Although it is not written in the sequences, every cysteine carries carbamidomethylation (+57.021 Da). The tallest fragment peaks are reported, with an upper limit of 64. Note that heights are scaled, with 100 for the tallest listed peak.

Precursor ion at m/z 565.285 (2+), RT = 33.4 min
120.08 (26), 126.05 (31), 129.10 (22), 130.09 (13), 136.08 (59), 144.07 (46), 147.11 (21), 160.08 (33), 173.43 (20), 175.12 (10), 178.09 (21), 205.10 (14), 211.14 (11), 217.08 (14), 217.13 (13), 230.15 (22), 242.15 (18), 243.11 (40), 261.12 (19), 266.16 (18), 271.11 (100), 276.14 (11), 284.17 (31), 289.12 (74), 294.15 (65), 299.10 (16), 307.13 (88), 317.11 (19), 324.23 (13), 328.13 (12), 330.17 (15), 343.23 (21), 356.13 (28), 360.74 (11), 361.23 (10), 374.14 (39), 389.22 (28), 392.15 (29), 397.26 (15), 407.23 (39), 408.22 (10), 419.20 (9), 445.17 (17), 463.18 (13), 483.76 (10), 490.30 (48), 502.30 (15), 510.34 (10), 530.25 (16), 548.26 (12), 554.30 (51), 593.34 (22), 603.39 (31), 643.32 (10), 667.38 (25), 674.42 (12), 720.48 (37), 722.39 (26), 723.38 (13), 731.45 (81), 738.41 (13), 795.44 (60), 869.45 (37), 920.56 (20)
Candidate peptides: {"[Acetyl]-EYGAIFLM[Oxidation]K": "70%"}
Fragment matches: a2 (307.13) | y7-CH4SO (731.45) | y2 (294.15) | y7 (795.44) | imm(Y) (136.08) | y4 (554.30) | y4-CH4SO (490.30) | a1 (144.07) | b3-H2O (374.14) | y3 (407.23) | y5-CH4SO (603.39) | b3 (392.15) | internal-GAIF (389.22) | imm(F) (120.08) | y5 (667.38) | y1-H2O (129.10) | y2-CH4SO (230.15) | y3-CH4SO (343.23) | y1 (147.11) | b2-H2O (317.11) | internal-GAI (242.15) | b4-H2O (445.17) | y6 (738.41) | y1-NH3 (130.09) | b4 (463.18) | y6-CH4SO (674.42) | y2-H2O (276.14)

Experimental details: The sample derives from Fusobacterium nucleatum subsp. nucleatum ATCC 23726. The protein sample was treated with trypsin for digestion. Instrument used: Orbitrap Fusion. Fragmentation used: HCD.